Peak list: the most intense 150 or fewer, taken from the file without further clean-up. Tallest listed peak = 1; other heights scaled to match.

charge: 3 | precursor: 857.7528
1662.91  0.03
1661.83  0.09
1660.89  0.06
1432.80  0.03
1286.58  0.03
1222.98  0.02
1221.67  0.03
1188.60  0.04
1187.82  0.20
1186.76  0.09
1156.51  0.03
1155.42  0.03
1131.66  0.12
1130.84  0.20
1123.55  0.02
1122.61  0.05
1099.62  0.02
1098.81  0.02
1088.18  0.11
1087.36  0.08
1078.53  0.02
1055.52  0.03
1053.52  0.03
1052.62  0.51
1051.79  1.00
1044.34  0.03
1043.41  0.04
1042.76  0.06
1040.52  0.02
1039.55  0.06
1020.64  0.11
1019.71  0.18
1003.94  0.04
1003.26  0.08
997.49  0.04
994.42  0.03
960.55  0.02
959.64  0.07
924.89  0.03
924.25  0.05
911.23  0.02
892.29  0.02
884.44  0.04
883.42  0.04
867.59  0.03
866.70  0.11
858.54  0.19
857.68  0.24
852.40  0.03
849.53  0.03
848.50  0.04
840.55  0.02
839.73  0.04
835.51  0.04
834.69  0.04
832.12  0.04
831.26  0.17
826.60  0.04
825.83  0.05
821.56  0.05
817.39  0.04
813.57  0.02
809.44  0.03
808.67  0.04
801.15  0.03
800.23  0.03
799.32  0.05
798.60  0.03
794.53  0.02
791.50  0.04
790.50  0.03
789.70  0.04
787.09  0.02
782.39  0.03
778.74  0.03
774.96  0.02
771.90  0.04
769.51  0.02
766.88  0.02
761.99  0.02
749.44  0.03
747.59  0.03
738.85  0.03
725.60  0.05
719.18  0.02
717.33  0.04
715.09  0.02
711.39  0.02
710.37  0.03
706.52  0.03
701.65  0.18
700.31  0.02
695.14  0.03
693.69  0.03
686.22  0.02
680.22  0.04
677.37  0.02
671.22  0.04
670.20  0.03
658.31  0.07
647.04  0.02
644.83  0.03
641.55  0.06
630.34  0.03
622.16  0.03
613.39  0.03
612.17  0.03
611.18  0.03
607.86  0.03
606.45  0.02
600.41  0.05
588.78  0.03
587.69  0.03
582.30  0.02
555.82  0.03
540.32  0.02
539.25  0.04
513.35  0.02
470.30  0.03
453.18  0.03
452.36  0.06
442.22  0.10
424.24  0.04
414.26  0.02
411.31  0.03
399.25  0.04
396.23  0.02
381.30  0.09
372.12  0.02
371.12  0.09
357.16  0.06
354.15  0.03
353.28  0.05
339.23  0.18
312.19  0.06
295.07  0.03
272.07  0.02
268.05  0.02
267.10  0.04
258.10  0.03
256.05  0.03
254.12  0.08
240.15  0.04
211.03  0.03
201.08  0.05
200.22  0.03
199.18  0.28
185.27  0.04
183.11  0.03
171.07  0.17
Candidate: VVISAPSADAPMFVM[+15.9949]GVNDDKYTK
P(correct): 0.98
Alternatives: nothing close
Mods: oxidation on M15
Calculated monoisotopic mass: 2570.2397 Da
Matched intensity: 33%
Taxon: Ruminiclostridium cellulolyticum
Stretches of unproven order: P6-D9, P11-M12, V14-M15, G16-V17, Y22-K24
Annotation:
y3 411.31
y4 539.25
y6 769.51
y7 883.42
y9 1039.55
y12 1432.80
y14++ 831.26
y15++ 866.70
y19++ 1051.79
y19+++ 701.65
y20++ 1087.36
y21++ 1130.84
b2 199.18
b3 312.19
b4 399.25
b5 470.30
b13 1286.58
b4-H2O 381.30
a2 171.07
a4 371.12
y7++ or a5 442.22
y10 or y22++ 1186.76
y9 iso1 1040.52

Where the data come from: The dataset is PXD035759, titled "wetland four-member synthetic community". The digesting enzyme was trypsin. Data were collected with HCD fragmentation on LTQ Orbitrap Elite. Fragment tolerance: 0.5 m/z.